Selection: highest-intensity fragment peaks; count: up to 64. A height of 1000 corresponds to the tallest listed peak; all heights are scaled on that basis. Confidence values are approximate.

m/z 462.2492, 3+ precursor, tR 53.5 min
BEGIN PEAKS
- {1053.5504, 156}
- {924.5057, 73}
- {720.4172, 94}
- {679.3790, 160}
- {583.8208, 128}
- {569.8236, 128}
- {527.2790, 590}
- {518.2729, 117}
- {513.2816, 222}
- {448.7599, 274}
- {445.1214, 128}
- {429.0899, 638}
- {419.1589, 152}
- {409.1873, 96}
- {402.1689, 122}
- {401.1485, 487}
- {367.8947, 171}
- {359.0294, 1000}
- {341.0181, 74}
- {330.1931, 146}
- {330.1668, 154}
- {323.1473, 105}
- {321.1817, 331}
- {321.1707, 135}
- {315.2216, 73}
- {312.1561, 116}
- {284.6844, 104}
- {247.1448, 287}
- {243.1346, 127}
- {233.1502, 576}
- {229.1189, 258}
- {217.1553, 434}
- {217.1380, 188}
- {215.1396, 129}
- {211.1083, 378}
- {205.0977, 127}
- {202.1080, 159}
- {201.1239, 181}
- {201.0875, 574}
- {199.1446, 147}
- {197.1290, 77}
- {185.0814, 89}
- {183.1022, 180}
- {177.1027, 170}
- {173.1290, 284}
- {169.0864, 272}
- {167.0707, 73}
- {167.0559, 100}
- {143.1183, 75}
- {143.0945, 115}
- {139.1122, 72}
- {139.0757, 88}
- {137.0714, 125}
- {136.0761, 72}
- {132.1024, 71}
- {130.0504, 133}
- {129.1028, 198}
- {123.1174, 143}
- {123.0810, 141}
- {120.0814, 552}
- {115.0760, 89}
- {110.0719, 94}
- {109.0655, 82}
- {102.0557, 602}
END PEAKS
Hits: {"AGGHKVGLGFELEA": 0.90}
Modifications: none; Elemental formula: C62H97N17O19; Calculated monoisotopic mass: 1383.7147 Da; Explained intensity: 23%; Backbone bonds with an ion: 5 of 13; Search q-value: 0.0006; Organism: Mus musculus; Neutral mass: 1383.726 Da
Interpreted peaks:
102.0557 → immonium E
527.2790 → b11^2+
201.0875 → y2-H2O
120.0814 → immonium F
1053.5504 → b11
583.8208 → b12^2+
518.2729 → b11-H2O^2+
323.1473 → b4
110.0719 → immonium H
720.4172 → b8
924.5057 → b10

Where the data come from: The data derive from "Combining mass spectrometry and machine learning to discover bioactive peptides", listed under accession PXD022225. Organism of origin: Mus musculus. Conditions of this sample: material: brain; strain: C57BL/KS; genotype: Lepr db/+; health: lean control; time: age 15 weeks. No digest: the peptides were measured without adding a protease. Fragmentation mode: HCD.